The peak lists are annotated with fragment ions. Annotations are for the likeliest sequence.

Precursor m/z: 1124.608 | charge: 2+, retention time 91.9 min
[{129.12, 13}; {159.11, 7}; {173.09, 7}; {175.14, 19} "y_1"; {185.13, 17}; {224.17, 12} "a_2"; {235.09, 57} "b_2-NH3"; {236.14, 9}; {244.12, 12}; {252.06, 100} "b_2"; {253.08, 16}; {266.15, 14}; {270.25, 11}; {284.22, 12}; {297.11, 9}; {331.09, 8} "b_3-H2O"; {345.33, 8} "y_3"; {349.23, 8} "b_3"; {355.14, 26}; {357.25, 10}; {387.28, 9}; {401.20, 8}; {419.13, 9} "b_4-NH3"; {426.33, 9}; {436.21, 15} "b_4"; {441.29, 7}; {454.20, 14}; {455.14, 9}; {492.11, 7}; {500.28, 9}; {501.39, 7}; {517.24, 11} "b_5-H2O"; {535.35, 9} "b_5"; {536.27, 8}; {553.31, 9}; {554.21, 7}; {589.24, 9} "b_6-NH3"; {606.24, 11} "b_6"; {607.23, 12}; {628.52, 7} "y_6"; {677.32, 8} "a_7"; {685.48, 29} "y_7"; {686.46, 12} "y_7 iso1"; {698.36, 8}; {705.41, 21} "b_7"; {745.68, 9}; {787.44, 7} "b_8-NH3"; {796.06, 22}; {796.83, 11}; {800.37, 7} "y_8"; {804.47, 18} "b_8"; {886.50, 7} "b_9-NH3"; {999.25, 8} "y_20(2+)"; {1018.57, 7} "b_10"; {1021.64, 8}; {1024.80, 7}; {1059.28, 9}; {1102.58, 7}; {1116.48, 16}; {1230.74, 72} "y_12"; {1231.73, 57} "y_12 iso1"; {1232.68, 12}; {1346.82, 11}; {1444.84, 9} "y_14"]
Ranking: {"NHPSVAVVVDPLGYDGVLAAVR": "near certain, 99%"}
Modifications: none
Elemental formula: C101H162N28O30
Calculated monoisotopic mass: 2247.2012 Da
Bonds covered: 13 of 21
From protein: Bifunctional purine biosynthesis protein PurH (purH, I7GFE4)
Location: 141-162
Observed mass: 2247.201 Da
Stretches of unproven order: N1-H2, V9-D10, P11-Y14, V17-A19, A20-V21

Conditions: Species sampled: Mycolicibacterium smegmatis. Proteolysis was carried out with trypsin. Recorded on Orbitrap Fusion. Low-resolution MS/MS; allow 0.5 m/z on fragment masses.